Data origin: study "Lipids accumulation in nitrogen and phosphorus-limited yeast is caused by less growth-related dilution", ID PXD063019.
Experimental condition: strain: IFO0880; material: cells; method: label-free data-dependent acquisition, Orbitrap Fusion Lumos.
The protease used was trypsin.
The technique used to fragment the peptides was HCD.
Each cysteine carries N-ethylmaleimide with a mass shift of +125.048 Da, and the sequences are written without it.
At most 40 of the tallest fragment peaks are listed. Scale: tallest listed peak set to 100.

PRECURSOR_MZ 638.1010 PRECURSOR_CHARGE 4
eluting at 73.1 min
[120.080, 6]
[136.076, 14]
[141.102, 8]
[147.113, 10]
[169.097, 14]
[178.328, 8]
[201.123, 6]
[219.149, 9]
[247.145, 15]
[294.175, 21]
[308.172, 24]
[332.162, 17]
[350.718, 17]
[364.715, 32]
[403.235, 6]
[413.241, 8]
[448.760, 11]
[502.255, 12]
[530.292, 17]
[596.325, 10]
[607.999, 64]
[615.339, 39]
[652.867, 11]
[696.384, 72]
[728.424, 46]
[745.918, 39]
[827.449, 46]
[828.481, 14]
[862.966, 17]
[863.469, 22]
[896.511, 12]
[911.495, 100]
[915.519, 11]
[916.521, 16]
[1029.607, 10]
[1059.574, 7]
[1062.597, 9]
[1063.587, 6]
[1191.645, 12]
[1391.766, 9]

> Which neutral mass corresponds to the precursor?
Result 2548.375 Da; calc: (m/z − 1.00728) × 4.

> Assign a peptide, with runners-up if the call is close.
VHHQLLPAYVSIESTFRPDLVK
Match confidence: firm, 99%
Other contenders: none found

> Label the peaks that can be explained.
120.08 (immonium F); 136.08 (immonium Y); 141.10 (int. PA-28); 147.11 (y_1); 169.10 (int. PA); 201.12 (int. SI); 308.17 (b_5(2+)); 332.16 (int. PAY); 364.72 (b_6(2+)); 413.24 (b_7(2+)); 448.76 (b_8(2+)); 502.26 (b_4); 530.29 (b_9(2+)); 596.33 (y_10(2+)); 608.00 (y_16(3+)); 615.34 (b_5); 652.87 (y_11(2+)); 696.38 (y_12(2+)); 728.42 (b_6); 745.92 (y_13(2+)); 827.45 (y_14(2+)); 862.97 (y_15(2+)); 863.47 (y_15(2+) 13C); 896.51 (b_8); 911.50 (y_16(2+)); 1059.57 (b_9); 1062.60 (y_9); 1191.65 (y_10); 1391.77 (y_12)